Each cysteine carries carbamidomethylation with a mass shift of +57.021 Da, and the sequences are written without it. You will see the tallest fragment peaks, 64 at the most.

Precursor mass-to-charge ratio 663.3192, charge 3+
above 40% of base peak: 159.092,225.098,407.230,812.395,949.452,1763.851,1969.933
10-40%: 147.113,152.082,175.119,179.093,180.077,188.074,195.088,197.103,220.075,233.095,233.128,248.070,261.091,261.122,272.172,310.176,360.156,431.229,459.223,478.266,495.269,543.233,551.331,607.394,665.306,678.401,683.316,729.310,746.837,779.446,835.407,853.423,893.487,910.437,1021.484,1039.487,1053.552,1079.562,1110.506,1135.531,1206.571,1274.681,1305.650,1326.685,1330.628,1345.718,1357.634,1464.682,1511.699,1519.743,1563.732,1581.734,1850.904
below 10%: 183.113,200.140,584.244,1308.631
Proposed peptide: HSPFDVVAWHGNYAPYK
Conf.: 0.99
Runners-up: none in contention
Monoisotopic mass: 1986.9377 Da | Mass error: -1.0 ppm | Intensity explained: 56% | Bond coverage: 13 of 16 | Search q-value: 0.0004
Peaks accounted for:
225.098  b2+
949.452  y8+
407.230  y3+
812.395  y7+
159.092  imm W
1763.851  y15+
1206.571  y10+
360.156  int. PFD
1135.531  y9+
197.103  a2+
147.113  y1+
459.223  int. PFDV
683.316  b6+
853.423  b8+
1305.650  y11+
665.306  b6-H2O+
310.176  y2+
233.128  int. PY-CO
261.122  int. PY
1850.904  y16+
1021.484  b9-H2O+
1581.734  b14+
478.266  y4+
1519.743  y13+
195.088  int. HG
835.407  b8-H2O+
746.837  b13-H2O++
584.244  b5+

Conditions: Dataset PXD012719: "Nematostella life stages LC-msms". Species: Nematostella vectensis. The digestion used trypsin. What were the spectra measured on? Q Exactive. Fragment peaks have been charge-reduced to 1+ wherever their charge could be determined.